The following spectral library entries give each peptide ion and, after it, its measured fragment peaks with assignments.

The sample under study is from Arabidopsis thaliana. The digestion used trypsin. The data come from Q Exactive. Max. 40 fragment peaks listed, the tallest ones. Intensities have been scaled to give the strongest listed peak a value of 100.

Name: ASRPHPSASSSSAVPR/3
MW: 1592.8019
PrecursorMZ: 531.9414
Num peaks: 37
150.358 3
157.098 7 internal-PS-CO
167.083 5 internal-PS-H2O
175.120 5 y_1
183.075 3
183.718 4
185.093 7 internal-PS
190.636 4
255.148 5 y_2-NH3
261.152 12
272.171 9 y_2
275.149 6 b_5++
276.168 12
315.178 12 b_3
344.685 7
358.187 22 b_7-H2O++
359.382 5
367.192 18 b_7++
371.244 8 y_3
391.239 6
393.708 13 b_8-H2O++
409.705 5
437.224 7 b_9-H2O++
442.280 9 y_4
471.737 6
480.741 7 b_10-H2O++
523.270 26 y_11++
525.944 31 p-H2O+++
529.314 23 y_5
549.292 100 b_5
569.248 8
616.346 23 y_6
703.376 28 y_7
776.080 7
790.412 40 y_8
861.451 27 y_9
948.485 27 y_10
Match probability: 99%

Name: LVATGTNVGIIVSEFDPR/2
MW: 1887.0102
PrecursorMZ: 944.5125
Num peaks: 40
159.085 4
173.092 3 internal-AT
175.119 8 y_1
185.165 11 a_2
201.114 3
213.160 14 b_2
229.115 3
255.145 3 y_2-NH3
272.171 100 y_2
284.198 7 b_3
385.244 3 b_4
473.233 4
526.261 3
544.274 3
555.293 3
561.286 13
626.315 2
639.347 5 b_7-H2O
643.337 3
657.356 4 b_7
663.310 4 y_5
713.374 2
738.413 6 b_8-H2O
739.406 3
750.341 16 y_6
756.427 7 b_8
796.424 3 b_9-NH3
849.408 18 y_7
908.513 3 b_10-H2O
926.524 4 b_10
962.493 34 y_8
1075.587 6 y_9
1132.599 65 y_10
1203.568 4
1231.667 17 y_11
1334.616 8
1345.714 13 y_12
1503.773 18 y_14
1604.827 8 y_15
1675.862 9 y_16
Match probability: 99%